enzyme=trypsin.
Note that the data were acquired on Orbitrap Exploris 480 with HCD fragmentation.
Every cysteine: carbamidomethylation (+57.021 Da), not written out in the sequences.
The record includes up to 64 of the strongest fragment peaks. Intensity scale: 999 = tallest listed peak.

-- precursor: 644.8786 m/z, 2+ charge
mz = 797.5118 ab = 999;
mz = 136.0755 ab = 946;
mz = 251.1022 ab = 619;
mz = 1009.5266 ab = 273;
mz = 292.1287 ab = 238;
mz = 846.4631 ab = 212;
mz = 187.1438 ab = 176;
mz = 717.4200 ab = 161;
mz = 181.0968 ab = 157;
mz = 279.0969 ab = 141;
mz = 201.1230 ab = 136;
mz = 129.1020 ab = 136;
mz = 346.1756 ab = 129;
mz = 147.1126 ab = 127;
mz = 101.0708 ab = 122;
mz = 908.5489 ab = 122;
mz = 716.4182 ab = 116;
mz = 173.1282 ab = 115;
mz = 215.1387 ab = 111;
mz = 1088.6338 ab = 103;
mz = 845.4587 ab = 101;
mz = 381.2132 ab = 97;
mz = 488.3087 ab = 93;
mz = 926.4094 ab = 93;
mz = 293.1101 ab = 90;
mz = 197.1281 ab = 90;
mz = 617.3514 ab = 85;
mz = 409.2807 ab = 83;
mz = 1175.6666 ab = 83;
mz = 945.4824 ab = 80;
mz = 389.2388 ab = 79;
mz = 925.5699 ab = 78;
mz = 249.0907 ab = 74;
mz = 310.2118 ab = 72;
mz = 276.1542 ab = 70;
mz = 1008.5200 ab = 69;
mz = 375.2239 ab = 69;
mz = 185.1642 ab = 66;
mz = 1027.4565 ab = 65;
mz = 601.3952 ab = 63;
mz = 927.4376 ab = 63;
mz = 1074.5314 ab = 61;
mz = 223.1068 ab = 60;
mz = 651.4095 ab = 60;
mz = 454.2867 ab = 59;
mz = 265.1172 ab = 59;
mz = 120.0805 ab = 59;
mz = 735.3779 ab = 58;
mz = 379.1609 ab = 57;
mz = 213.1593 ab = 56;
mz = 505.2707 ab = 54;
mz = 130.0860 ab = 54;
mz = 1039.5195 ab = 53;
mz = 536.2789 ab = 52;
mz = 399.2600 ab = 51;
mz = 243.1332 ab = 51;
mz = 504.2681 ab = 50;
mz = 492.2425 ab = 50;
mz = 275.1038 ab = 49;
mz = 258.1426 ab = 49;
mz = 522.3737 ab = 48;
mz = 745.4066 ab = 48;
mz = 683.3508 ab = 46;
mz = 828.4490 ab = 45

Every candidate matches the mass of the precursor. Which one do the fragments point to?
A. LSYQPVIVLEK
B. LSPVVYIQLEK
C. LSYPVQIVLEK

Selected: A, LSYQPVIVLEK. Matched b and y ions stand at 12 for A, 6 for B and 9 for C.

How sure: 0.99
Fragment annotation:
101.07  imm(Q)
129.10  y1-H2O
130.09  y1-NH3
136.08  imm(Y)
147.11  y1
173.13  a2
185.16  int VI-CO
197.13  int PV
201.12  b2
213.16  int VI
215.14  int LE-CO
223.11  int SY-CO
243.13  int LE
251.10  int SY
258.14  y2-H2O
276.15  y2
292.13  int YQ
310.21  int PVI
346.18  b3-H2O
379.16  int SYQ
389.24  y3
399.26  y7^2
409.28  int PVIV
454.29  y8-H2O^2
488.31  y4
492.24  b4
601.40  y5
651.41  int PVIVLE
797.51  y7
908.55  y8-NH3
925.57  y8
1088.63  y9
1175.67  y10
Likely interfering peptide: DYYEVLEVEK (2+, m/z 643.81): b2 279.10, y3 375.22, y4 504.27, y5 617.35, y6 716.42, y7 845.46, y8 1008.52